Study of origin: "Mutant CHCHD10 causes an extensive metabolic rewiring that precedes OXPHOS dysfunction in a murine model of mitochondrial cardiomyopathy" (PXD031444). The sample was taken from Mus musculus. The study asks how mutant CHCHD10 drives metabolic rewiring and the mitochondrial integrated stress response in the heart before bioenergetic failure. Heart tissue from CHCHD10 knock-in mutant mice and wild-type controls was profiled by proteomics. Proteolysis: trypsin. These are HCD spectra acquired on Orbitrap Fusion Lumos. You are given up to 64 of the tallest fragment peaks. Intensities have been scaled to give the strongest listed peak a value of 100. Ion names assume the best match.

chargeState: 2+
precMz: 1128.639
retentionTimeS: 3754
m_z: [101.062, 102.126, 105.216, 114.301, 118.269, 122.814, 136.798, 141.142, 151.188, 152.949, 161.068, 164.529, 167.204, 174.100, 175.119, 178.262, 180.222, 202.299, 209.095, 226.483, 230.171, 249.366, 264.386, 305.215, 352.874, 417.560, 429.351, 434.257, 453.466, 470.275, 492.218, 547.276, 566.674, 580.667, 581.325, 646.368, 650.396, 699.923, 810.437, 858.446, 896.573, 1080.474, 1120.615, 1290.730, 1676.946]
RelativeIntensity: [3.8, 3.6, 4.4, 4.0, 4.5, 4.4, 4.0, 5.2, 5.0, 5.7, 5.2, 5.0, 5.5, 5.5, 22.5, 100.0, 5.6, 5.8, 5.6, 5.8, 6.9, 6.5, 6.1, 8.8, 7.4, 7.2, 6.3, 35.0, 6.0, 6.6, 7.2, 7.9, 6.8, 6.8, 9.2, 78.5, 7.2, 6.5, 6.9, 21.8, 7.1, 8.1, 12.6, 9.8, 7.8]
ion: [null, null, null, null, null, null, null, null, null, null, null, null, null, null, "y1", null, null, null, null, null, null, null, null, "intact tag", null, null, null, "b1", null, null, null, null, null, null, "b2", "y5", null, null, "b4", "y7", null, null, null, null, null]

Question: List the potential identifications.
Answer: [TMTpro]-EFTQGVK[TMTpro]PDWTIAR (confident)

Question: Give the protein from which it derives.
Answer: m-AAA protease-interacting protein 1, mitochondrial (Maip1, Q8BHE8), residues 270 to 283.

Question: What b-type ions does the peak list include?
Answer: b1, b2 and b4.

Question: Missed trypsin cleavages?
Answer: Missed cleavages: none.

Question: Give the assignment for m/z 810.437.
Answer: Assignment for m/z 810.437: b4, i.e. the first 4 residues (EFTQ), charge 1+.